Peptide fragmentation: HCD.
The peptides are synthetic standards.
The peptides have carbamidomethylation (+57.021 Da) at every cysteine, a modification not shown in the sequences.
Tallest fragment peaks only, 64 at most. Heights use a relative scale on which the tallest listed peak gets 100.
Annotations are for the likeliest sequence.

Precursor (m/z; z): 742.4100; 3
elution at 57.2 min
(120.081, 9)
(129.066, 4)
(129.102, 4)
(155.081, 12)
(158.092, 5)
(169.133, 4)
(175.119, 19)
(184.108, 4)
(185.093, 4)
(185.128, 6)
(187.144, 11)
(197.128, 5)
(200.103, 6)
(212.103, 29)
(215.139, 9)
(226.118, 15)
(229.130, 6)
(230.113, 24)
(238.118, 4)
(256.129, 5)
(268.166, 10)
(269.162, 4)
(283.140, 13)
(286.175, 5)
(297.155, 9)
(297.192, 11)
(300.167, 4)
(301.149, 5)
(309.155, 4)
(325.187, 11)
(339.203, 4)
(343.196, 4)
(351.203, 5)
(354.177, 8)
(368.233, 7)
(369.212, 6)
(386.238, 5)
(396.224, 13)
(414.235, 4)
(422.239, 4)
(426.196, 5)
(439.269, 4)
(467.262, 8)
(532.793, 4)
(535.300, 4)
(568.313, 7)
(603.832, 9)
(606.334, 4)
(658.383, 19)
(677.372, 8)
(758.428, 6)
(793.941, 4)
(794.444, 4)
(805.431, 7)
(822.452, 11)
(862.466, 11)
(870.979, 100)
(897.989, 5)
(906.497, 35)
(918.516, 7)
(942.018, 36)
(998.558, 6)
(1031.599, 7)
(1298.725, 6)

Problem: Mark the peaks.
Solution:
* 175.119 = y1
* 535.300 = y5
* 606.334 = y6
* 677.372 = y7
* 805.431 = y8
* 918.516 = y9
* 1031.599 = y10
* 658.383 = y13++
* 758.428 = y15++
* 793.941 = y16++
* 822.452 = y17++
* 870.979 = y18++
* 906.497 = y19++
* 942.018 = y20++
* 998.558 = y21++
* 129.066 = b2
* 230.113 = b3
* 343.196 = b4
* 414.235 = b5
* 158.092 = y1-NH3
* 229.130 = y2-NH3
* 300.167 = y3-NH3
* 1298.725 = y13-NH3
* 862.466 = y18-NH3++
* 897.989 = y19-NH3++
* 212.103 = b3-H2O
* 325.187 = b4-H2O
* 396.224 = b5-H2O
* 467.262 = b6-H2O
* 386.238 = a5
* 155.081 = internal PG
* 185.128 = internal LA
* 187.144 = internal TL-CO
* 197.128 = internal TL-H2O
* 200.103 = internal QA
* 215.139 = internal TL
* 226.118 = internal APG
* 268.166 = internal ATL-H2O
* 286.175 = internal ATL
* 297.155 = internal AAPG
* 426.196 = internal PGAAE
* 120.081 = imm(F)
* 794.444 = y16++ M+1

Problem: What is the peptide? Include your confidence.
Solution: GATLAAPGAAEGARLLQAAFAAAR (99%)